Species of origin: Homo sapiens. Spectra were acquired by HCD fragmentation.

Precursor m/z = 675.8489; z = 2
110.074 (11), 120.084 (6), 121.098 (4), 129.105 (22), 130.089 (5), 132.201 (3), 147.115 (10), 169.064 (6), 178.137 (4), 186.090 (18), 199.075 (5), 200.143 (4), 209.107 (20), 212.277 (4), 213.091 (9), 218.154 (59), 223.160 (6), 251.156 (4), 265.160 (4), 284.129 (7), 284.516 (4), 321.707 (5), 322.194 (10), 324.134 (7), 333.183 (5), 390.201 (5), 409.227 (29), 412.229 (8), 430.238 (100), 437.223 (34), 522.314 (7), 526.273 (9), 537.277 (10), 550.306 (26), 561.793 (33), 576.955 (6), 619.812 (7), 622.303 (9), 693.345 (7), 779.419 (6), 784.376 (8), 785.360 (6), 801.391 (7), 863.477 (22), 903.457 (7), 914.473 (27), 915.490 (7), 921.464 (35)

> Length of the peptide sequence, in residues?
The peptide has 12 residues.

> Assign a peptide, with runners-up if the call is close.
LDAHLKQDPN[Deamidated]AK
P(correct): 0.99

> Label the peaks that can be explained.
147.115  y1
218.154  y2
333.183  y3
430.238  y4
437.223  b4
550.306  b5
129.105  y1-H2O
130.089  y1-NH3
200.143  y2-H2O
409.227  a4
522.314  a5
209.107  internal AH
213.091  internal DP
223.160  internal HL-CO
251.156  internal HL
284.129  internal PN[Deamidated]A
322.194  internal AHL
324.134  internal DAH
110.074  imm. H

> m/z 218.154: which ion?
m/z 218.154 is y2: the last 2 residues (AK), charge 1+.

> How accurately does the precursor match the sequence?
Computed m/z 675.8542, giving -7.9 ppm error.